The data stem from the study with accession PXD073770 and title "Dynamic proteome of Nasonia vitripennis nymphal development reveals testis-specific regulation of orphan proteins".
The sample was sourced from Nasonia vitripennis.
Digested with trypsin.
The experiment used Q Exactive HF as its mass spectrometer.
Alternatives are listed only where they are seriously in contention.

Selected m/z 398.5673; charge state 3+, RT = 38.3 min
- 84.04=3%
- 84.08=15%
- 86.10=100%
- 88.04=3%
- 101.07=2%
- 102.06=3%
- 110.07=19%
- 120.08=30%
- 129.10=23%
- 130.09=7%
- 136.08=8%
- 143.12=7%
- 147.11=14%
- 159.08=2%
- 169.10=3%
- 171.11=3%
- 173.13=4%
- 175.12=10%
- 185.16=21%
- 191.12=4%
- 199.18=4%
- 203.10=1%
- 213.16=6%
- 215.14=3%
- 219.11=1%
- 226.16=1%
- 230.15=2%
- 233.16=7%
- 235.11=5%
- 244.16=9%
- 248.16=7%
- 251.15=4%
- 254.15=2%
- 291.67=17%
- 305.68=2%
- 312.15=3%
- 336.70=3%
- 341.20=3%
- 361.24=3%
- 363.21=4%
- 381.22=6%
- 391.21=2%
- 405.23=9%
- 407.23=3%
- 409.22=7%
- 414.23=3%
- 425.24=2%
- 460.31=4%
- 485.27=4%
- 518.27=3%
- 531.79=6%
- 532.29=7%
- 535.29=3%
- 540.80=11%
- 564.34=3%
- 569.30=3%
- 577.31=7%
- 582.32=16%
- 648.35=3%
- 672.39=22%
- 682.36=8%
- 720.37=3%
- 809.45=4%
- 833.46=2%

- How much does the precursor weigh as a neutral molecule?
  With 1.00728 as the proton mass, (m/z − 1.00728) × 3 = 1192.680 Da.

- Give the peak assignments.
  imm L/I 86.10; y1-H2O 129.10; y6 672.39; internal VL-CO 185.16; imm H 110.07; imm K-NH3 84.08; y1 147.11; y10^2 540.80; a3 244.16; y7^2 405.23; y2 248.16; internal GTLH 409.22; a2 143.12; y10-NH3^2 532.29; y1-NH3 130.09; y10-H2O^2 531.79; internal VL 213.16; internal LH 251.15; y4 460.31; y7 809.45; internal TL 215.14; b2 171.11; internal PDV 312.15; y6^2 336.70; y3 361.24; imm D 88.04; y2-H2O 230.15; b8 833.46; b3-H2O 254.15; internal GT 159.08

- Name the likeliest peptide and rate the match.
  IGTLHPDVLTK, 0.99

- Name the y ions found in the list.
  y1, y2, y3, y4, y6, y7 and y10.

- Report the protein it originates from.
  Phenylalanine--tRNA ligase beta subunit (A0A7M6UUY0), residues 561 to 571.